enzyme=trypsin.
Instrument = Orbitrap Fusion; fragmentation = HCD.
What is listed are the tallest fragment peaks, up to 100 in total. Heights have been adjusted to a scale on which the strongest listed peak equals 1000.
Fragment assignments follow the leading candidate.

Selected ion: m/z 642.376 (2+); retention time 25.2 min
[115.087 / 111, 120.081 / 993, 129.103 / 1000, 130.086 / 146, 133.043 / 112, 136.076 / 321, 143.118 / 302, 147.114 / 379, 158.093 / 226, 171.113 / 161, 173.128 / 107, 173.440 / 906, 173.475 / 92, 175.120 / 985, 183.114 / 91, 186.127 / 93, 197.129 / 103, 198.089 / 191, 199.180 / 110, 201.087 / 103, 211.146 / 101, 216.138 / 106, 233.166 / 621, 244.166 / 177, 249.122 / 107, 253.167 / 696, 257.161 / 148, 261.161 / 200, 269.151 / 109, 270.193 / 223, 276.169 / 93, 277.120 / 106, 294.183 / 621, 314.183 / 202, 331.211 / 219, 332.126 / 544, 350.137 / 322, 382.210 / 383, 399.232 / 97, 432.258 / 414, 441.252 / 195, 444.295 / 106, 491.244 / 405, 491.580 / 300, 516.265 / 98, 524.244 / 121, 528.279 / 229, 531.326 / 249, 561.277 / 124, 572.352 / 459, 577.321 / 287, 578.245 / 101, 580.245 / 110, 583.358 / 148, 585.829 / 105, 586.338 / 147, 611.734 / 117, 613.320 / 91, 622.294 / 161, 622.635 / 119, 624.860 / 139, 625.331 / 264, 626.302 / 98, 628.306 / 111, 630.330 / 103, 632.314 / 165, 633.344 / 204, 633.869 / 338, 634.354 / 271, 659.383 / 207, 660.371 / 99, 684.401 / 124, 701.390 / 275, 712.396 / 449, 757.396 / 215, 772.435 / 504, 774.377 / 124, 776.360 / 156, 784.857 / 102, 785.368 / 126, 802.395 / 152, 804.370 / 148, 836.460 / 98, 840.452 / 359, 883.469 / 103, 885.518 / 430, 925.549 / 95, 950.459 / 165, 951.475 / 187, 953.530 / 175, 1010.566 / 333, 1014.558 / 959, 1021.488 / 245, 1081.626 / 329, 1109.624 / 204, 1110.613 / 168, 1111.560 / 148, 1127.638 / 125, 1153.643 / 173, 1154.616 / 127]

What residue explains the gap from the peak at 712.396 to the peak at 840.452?
The two peaks differ by 128.056; this matches glutamine (Q), residue mass 128.059.

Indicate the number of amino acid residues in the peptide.
It has 11 residues.

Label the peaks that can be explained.
- y1 +R, 175.120
- y3 +GV, 331.211
- y4 +L, 444.295
- y5 +Q, 572.352
- y6 +E, 701.390
- y7 +A, 772.435
- y8 +L, 885.518
- y9 +E, 1014.558
- y10(2+) +R, 585.829
- b2 +LR, 270.193
- b3 +E, 399.232
- b5 +LA, 583.358
- b6 +E, 712.396
- b7 +Q, 840.452
- b8 +L, 953.530
- b9 +G, 1010.566
- b10 +V, 1109.624
- y1-NH3, 158.093
- y2-NH3, 257.161
- y3-NH3, 314.183
- y10-NH3, 1153.643
- y10-NH3(2+), 577.321
- b2-NH3, 253.167
- b3-NH3, 382.210
- a6, 684.401
- a8, 925.549
- prec-NH3(2+), 633.869

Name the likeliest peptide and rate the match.
1. LRELAEQLGVR: firm, 99%

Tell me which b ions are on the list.
b2, b3, b5, b6, b7, b8, b9 and b10.

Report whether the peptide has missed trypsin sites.
Count: 1. Location: after R2.

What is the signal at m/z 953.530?
The peak at m/z 953.530 comes from b8, that is, the first 8 residues (LRELAEQL), charge 1+.